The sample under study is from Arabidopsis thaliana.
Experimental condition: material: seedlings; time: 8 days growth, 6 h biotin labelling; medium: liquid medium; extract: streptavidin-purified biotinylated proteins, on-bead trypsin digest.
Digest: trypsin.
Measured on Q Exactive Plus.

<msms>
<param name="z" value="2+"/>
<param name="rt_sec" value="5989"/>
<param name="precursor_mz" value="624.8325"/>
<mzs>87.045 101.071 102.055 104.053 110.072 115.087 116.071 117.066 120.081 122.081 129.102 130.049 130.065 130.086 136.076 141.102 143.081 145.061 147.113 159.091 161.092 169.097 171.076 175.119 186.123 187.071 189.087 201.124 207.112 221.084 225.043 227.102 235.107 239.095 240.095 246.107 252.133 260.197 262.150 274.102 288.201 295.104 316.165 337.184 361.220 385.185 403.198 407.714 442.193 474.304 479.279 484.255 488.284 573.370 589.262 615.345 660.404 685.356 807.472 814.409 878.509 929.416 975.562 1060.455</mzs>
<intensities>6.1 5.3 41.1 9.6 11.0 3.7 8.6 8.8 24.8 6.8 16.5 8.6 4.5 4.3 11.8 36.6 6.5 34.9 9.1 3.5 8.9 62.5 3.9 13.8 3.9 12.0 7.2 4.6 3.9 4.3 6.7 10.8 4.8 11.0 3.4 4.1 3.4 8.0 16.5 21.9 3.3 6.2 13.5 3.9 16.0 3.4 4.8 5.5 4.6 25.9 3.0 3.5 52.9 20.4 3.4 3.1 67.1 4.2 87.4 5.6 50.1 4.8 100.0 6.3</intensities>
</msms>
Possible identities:
- SGEPAFSVLVSR 99%
Modified residues: none; Monoisotopic mass: 1247.6510 Da; Share of listed intensity explained: 76%; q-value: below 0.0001; Observed mass: 1247.650 Da; Stretches of unproven order: S1-G2
Identified fragments:
y(1) +R 175.119
y(2) +S 262.150
y(3) +V 361.220
y(4) +L 474.304
y(5) +V 573.370
y(6) +S 660.404
y(7) +F 807.472
y(8) +A 878.509
y(9) +P 975.562
y(9)^2+ 488.284
b(2) +SG 145.061
b(3) +E 274.102
b(5) +PA 442.193
b(6) +F 589.262
y(9)-18^2+ 479.279
a(2) 117.066
a(3) 246.107
internal PA-28 141.102
internal PA 169.097
internal GE 187.071
internal FS-28 207.112
internal EP 227.102
internal FS 235.107
internal PAF 316.165
internal PAFS 403.198
imm E 102.055
imm F 120.081